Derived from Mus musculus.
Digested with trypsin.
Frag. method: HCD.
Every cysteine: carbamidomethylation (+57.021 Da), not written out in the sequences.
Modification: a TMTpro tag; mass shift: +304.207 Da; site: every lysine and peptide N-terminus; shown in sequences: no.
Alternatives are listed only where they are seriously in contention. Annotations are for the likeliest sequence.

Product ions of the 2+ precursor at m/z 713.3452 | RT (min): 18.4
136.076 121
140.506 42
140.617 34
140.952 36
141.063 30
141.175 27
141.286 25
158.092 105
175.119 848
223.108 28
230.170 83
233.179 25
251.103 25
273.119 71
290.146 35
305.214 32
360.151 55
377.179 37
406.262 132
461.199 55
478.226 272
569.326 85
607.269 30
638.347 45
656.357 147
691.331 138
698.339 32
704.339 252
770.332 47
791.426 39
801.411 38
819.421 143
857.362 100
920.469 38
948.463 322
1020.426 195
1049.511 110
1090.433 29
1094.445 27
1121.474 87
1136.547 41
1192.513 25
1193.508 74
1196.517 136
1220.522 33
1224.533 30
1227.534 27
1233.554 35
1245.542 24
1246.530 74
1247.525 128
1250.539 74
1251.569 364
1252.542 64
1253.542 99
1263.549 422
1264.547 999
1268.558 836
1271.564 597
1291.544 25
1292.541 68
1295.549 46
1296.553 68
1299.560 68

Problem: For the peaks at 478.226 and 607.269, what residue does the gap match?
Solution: A gap of 129.043 fits glutamate (E), residue mass 129.043.

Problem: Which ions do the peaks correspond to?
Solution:
| m/z | ion |
|---|---|
| 136.076 | Y immonium |
| 158.092 | y1-17 |
| 175.119 | y1 |
| 223.108 | internal YS-28 |
| 251.103 | internal YS |
| 273.119 | y2-17 |
| 290.146 | y2 |
| 305.214 | whole tag |
| 360.151 | y3-17 |
| 377.179 | y3 |
| 406.262 | b1 |
| 461.199 | y4-17 |
| 478.226 | y4 |
| 569.326 | b2 |
| 607.269 | y5 |
| 638.347 | b3-18 |
| 656.357 | b3 |
| 704.339 | prec-18^2 |
| 770.332 | y6 |
| 791.426 | a4 |
| 801.411 | b4-18 |
| 819.421 | b4 |
| 857.362 | y7 |
| 920.469 | a5 |
| 948.463 | b5 |
| 1020.426 | y8 |
| 1049.511 | b6 |
| 1136.547 | b7 |
| 1233.554 | b8-18 |
| 1251.569 | b8 |

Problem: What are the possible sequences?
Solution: TYSYETSDR (99%)

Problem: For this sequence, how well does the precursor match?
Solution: By calculation the m/z is 713.3445, which means an error of +1.0 ppm.